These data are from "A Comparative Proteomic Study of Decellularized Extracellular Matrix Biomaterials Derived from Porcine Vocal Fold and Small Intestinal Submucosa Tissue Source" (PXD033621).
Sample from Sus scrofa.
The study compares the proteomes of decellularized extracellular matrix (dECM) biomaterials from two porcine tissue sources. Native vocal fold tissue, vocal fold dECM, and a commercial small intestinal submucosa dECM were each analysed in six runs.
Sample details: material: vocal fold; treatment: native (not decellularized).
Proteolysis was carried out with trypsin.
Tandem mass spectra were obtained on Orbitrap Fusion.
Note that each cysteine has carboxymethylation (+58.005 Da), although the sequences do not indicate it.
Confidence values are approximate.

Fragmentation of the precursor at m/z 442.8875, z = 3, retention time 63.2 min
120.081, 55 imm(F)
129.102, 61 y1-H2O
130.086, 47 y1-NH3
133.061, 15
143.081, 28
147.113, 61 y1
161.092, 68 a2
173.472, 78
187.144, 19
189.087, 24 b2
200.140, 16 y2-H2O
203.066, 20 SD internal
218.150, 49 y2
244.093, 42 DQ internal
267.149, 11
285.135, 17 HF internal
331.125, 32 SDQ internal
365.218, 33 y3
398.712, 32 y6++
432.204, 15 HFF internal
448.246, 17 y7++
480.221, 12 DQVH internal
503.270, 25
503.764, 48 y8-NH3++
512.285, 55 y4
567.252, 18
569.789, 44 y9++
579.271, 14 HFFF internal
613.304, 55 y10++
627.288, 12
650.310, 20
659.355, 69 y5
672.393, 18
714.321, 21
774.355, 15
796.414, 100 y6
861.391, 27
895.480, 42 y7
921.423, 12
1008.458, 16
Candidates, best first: {"TSDQVHFFFAK": 0.99}
PTMs: none
Formula: C63H87N15O17
Share of listed intensity explained: 75%
Bonds covered: 9 of 10
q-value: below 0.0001